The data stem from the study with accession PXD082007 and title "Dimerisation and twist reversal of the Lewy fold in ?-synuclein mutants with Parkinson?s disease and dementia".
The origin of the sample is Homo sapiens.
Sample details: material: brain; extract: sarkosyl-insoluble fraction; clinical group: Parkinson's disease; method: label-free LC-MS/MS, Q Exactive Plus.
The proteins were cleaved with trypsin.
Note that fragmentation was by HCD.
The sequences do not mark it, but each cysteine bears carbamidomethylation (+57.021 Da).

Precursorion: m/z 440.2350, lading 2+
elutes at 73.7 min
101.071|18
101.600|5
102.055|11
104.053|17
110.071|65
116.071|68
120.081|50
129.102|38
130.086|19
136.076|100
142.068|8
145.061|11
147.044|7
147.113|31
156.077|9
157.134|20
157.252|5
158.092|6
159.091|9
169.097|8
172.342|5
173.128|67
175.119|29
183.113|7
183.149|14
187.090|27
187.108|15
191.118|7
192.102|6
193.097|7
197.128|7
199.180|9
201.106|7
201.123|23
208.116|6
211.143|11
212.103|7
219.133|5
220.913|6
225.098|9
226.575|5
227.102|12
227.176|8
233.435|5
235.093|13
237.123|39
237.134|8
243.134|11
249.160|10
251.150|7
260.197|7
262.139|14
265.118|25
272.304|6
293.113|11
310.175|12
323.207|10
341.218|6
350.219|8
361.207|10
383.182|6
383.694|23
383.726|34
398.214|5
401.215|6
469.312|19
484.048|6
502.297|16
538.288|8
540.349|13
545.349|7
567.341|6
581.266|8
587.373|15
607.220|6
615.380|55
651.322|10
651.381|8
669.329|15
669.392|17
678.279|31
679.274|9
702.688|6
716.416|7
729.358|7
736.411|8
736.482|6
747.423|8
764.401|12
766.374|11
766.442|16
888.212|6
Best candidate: IPMVEYK, 0.98
Mods: none | Elemental formula: C41H66N8O11S | Calculated mass: 878.4572 Da | Error: -2.0 ppm | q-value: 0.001 | Neutral mass: 878.455 Da
Peak annotations:
immonium E	102.06
immonium M	104.05
y1-H2O+	129.10
y1-NH3+	130.09
immonium Y	136.08
y1+	147.11
a2+	183.15
b2+	211.14
y2+	310.18
y6++	383.69
y4+	538.29
y5-H2O+	651.32
y5+	669.33
y6+	766.37